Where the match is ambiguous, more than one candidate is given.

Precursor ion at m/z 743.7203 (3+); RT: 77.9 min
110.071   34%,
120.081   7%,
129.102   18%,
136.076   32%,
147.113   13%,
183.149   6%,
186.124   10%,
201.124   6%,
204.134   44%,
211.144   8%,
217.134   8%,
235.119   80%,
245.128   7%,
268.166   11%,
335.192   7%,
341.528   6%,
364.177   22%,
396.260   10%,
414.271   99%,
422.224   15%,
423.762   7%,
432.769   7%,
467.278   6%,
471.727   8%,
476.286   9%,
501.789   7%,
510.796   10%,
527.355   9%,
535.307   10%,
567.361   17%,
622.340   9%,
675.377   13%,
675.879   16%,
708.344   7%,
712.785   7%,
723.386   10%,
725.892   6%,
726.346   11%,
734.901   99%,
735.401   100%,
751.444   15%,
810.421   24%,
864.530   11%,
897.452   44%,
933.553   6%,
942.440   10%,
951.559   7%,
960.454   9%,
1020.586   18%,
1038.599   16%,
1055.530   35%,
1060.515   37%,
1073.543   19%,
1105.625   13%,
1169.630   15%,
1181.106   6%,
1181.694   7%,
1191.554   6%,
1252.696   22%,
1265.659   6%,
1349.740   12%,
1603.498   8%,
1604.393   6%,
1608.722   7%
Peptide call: TIRPVPSLSSMYSSTSLSSTK
Estimated confidence: almost certain, 99%
Mods: none
Formula: C95H161N25O34S
Monoisotopic mass: 2228.1358 Da
Precursor mass error: +1.4 ppm
Matched intensity: 32%
Backbone bonds with an ion: 15 of 20
From protein: START-like domain (A0A0F7SGI4)
Protein positions: 1428-1448
Protein's organism: Phaffia rhodozyma
Precursor neutral mass: 2228.139 Da
Stretches of unproven order: T1-R3, P4-V5, P6-S7, S19-T20
What each peak is:
110.071   34% = n/a,
120.081   7% = n/a,
129.102   18% = y1-H2O,
136.076   32% = imm Y,
147.113   13% = y1,
183.149   6% = n/a,
186.124   10% = b3^2+,
201.124   6% = n/a,
204.134   44% = n/a,
211.144   8% = n/a,
217.134   8% = n/a,
235.119   80% = n/a,
245.128   7% = n/a,
268.166   11% = n/a,
335.192   7% = y3,
341.528   6% = n/a,
364.177   22% = n/a,
396.260   10% = n/a,
414.271   99% = n/a,
422.224   15% = y4,
423.762   7% = b8-H2O^2+,
432.769   7% = b8^2+,
467.278   6% = b9-H2O^2+,
471.727   8% = n/a,
476.286   9% = b9^2+,
501.789   7% = n/a,
510.796   10% = b10-H2O^2+,
527.355   9% = n/a,
535.307   10% = y5,
567.361   17% = b5,
622.340   9% = y6,
675.377   13% = n/a,
675.879   16% = n/a,
708.344   7% = n/a,
712.785   7% = n/a,
723.386   10% = y7,
725.892   6% = n/a,
726.346   11% = n/a,
734.901   99% = n/a,
735.401   100% = n/a,
751.444   15% = b7,
810.421   24% = y8,
864.530   11% = b8,
897.452   44% = y9,
933.553   6% = b9-H2O,
942.440   10% = n/a,
951.559   7% = b9,
960.454   9% = n/a,
1020.586   18% = b10-H2O,
1038.599   16% = b10,
1055.530   35% = n/a,
1060.515   37% = y10,
1073.543   19% = n/a,
1105.625   13% = n/a,
1169.630   15% = b11,
1181.106   6% = n/a,
1181.694   7% = n/a,
1191.554   6% = y11,
1252.696   22% = n/a,
1265.659   6% = n/a,
1349.740   12% = n/a,
1603.498   8% = n/a,
1604.393   6% = n/a,
1608.722   7% = n/a
Probably co-isolated: HPFTTQTFLPLGK, charge 2, m/z 743.91; its peaks: 204.134 (y2), 235.119 (b2), 414.271 (y4), 527.355 (y5), 960.454 (b8), 1073.543 (b9), 1105.625 (y10), 1252.696 (y11), 1349.740 (y12)

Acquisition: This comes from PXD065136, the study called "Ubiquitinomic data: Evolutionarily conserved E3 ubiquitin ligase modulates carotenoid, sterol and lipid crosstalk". Sample: Phaffia rhodozyma. Sample details: strain: CBS 6938; material: cells; time: 12 h culture; extract: K-ε-GG ubiquitin remnant peptide enrichment. Digest: trypsin. MS/MS on Q Exactive HF-X, fragmentation by HCD.